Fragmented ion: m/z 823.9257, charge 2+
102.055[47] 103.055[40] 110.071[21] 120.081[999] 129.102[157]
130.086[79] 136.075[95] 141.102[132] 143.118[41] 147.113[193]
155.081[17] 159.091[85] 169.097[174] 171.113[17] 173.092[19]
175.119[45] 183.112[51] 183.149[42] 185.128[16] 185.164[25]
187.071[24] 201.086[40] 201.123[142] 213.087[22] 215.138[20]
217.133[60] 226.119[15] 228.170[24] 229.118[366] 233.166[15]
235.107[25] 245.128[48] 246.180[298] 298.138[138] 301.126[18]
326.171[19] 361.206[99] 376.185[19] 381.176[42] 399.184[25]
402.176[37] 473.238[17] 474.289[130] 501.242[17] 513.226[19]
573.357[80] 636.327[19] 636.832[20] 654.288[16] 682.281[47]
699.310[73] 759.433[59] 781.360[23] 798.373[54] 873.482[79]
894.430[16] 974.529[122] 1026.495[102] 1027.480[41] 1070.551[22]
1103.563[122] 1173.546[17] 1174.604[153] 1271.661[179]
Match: IDFPAETNWVLDVK
ID confidence: 0.99
Lower-ranked matches: none found
Theoretical neutral mass: 1645.8352 Da
Precursor error: +1.0 ppm
Explained intensity: 82%
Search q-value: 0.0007
Protein: Uncharacterized protein (PCOR1329_LOCUS71577, A0ABN9X1M5)
Stretches of unproven order: I1-D2
Peak annotations:
102.055[47][imm E] 103.055[40][?] 110.071[21][?] 120.081[999][imm F] 129.102[157][y1-H2O]
130.086[79][y1-NH3] 136.075[95][?] 141.102[132][PA-CO internal] 143.118[41][?] 147.113[193][y1]
155.081[17][?] 159.091[85][imm W] 169.097[174][PA internal] 171.113[17][?] 173.092[19][AE-CO internal]
175.119[45][?] 183.112[51][?] 183.149[42][?] 185.128[16][?] 185.164[25][?]
187.071[24][?] 201.086[40][AE internal] 201.123[142][a2] 213.087[22][?] 215.138[20][?]
217.133[60][FP-CO internal] 226.119[15][?] 228.170[24][y2-H2O] 229.118[366][b2] 233.166[15][?]
235.107[25][?] 245.128[48][FP internal] 246.180[298][y2] 298.138[138][PAE internal] 301.126[18][NW internal]
326.171[19][?] 361.206[99][y3] 376.185[19][b3] 381.176[42][?] 399.184[25][PAET internal]
402.176[37][TNW internal] 473.238[17][b4] 474.289[130][y4] 501.242[17][TNWV internal] 513.226[19][PAETN internal]
573.357[80][y5] 636.327[19][y11^2] 636.832[20][y11^2 isotope] 654.288[16][?] 682.281[47][?]
699.310[73][PAETNW internal] 759.433[59][y6] 781.360[23][?] 798.373[54][?] 873.482[79][y7]
894.430[16][?] 974.529[122][y8] 1026.495[102][?] 1027.480[41][?] 1070.551[22][?]
1103.563[122][y9] 1173.546[17][b10] 1174.604[153][y10] 1271.661[179][y11]

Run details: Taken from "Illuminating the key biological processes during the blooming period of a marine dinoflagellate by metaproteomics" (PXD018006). The sample analysed here came from Prorocentrum donghaiense. Recorded for this sample: material: cells (field phytoplankton); setting: coastal sea, dinoflagellate bloom area; extract: tryptic peptides, high-pH reversed-phase fraction. Proteins were digested with trypsin. Tandem mass spectra were obtained on Q Exactive HF by means of HCD fragmentation.